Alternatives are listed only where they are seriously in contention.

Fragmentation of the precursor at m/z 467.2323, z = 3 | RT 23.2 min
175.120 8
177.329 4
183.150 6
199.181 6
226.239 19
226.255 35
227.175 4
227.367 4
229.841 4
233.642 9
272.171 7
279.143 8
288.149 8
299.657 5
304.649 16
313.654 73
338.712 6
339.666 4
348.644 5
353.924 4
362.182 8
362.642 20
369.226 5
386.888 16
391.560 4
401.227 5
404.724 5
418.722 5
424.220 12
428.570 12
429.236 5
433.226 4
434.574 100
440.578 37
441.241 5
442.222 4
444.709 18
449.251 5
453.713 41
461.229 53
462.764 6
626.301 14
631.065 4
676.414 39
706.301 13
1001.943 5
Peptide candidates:
  ERDRS[Phospho]PLPPPR (prob. 0.99)
Modified residues: phosphorylation on S5; Chemical formula: C56H95N20O20P; Calculated monoisotopic mass: 1398.6769 Da; Precursor error: -1.3 ppm; Matched intensity: 55%; Bond coverage: 7 of 10; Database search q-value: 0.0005
Fragment assignments:
y1	175.12
y4^2	233.64
y2	272.17
b4^2	279.14
b5-H3PO4^2	313.65
y6^2	338.71
b6-H3PO4^2	362.18
b5^2	362.64
y3	369.23
b7-H3PO4^2	418.72
y10^3	424.22
prec-H3PO4^3	434.57
y4-NH3	449.25
prec-H2O^3	461.23
b5-H3PO4	626.30
y6	676.41

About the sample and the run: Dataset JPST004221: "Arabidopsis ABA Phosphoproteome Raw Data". Organism of origin: Arabidopsis thaliana. Sample details: strain: Col-0; genotype: wild type; material: root; treatment: abscisic acid (ABA); dose: 50 µM; time: 0 min; extract: phosphopeptide enrichment (HAMMOC). Protease used: trypsin. Acquisition details: instrument Q Exactive, fragmentation HCD.